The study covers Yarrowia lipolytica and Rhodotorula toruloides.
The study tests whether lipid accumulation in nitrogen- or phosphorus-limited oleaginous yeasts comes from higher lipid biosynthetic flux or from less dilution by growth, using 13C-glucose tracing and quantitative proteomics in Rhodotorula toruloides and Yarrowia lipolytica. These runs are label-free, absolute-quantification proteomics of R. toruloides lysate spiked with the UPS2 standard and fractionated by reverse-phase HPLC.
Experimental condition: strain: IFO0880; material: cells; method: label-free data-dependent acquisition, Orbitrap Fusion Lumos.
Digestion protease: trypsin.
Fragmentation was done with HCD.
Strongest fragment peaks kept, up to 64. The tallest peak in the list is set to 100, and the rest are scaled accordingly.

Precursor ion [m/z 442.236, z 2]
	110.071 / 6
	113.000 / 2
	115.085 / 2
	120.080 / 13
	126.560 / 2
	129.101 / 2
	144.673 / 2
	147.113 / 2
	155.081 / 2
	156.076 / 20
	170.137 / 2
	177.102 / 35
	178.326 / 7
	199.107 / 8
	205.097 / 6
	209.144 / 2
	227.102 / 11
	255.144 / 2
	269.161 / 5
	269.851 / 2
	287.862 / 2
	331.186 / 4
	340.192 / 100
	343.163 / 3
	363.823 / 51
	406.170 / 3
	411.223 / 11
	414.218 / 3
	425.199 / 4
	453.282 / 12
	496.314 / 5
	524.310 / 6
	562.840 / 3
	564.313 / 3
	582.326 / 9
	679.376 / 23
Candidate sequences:
- GFPEIALH, 98%
Mods: none
Intensity explained: 46%
Cleavages seen: 5 of 7
Specificity: one end was not made by the enzyme
Stretches of unproven order: G1-F2, I5-A6
Annotated peaks: 110.071 [imm(H)], 120.080 [imm(F)], 156.076 [y1], 177.102 [a2], 199.107 [PE-CO internal], 205.097 [b2], 227.102 [PE internal], 269.161 [y2], 331.186 [y6-H2O^2], 411.223 [PEIA internal], 453.282 [y4], 524.310 [PEIAL internal], 564.313 [y5-H2O], 582.326 [y5], 679.376 [y6]